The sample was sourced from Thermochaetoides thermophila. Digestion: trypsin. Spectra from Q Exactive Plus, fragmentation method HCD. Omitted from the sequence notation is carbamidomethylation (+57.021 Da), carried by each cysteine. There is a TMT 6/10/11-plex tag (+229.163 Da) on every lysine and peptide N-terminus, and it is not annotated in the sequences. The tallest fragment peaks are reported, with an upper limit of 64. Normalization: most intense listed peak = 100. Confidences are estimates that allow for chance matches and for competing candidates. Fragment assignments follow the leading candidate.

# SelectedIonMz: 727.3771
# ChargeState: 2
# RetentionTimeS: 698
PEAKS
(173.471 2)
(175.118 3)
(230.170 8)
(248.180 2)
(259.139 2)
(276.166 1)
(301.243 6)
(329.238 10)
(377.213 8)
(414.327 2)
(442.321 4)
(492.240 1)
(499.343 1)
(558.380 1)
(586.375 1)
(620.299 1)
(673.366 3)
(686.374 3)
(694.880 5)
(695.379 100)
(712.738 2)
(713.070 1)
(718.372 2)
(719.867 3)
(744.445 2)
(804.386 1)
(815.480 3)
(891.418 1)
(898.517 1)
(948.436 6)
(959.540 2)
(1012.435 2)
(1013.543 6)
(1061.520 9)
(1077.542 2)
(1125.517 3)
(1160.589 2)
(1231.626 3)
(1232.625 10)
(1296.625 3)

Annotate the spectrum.
175.118 (y1), 230.170 (intact tag), 259.139 (y2-NH3), 276.166 (y2), 301.243 (a1), 329.238 (b1), 377.213 (y3), 414.327 (a2), 442.321 (b2), 492.240 (y4), 499.343 (b3), 558.380 (a4), 586.375 (b4), 695.379 (p-CH4SO++), 718.372 (p-H2O++), 744.445 (b6), 804.386 (y8-CH4SO), 815.480 (b7), 891.418 (y9-CH4SO), 898.517 (b8-CH4SO), 948.436 (y10-CH4SO), 1012.435 (y10), 1013.543 (b9-CH4SO), 1061.520 (y11-CH4SO), 1077.542 (b9), 1125.517 (y11), 1160.589 (b10-H2O)

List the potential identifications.
VIGSGTAM[Oxidation]DTTR 99%

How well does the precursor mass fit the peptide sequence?
We calculate m/z 727.3795, so the error is -3.4 ppm.